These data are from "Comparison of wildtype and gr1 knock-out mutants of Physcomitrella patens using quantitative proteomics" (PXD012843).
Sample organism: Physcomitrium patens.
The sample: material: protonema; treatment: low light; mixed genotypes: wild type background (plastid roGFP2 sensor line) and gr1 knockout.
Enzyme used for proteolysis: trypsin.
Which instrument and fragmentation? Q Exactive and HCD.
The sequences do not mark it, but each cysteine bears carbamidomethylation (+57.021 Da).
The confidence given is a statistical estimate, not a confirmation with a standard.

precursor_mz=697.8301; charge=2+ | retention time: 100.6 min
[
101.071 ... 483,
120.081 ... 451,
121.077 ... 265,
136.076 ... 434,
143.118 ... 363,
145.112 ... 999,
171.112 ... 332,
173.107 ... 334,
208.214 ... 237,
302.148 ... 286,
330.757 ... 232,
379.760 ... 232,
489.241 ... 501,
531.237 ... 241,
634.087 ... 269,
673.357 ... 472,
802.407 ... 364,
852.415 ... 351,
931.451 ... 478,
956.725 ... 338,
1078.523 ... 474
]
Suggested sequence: STQFEEAIAGGER (highly likely, 90%)
Molecular formula: C58H91N17O23
Theoretical neutral mass: 1393.6474 Da
From protein: Sec16 Sec23-binding domain-containing protein (LOC112276713, A0A7I4FK34)
Peak annotations: 489.241 -> y5; 673.357 -> y7; 802.407 -> y8; 931.451 -> y9; 1078.523 -> y10; 101.071 -> immonium Q; 120.081 -> immonium F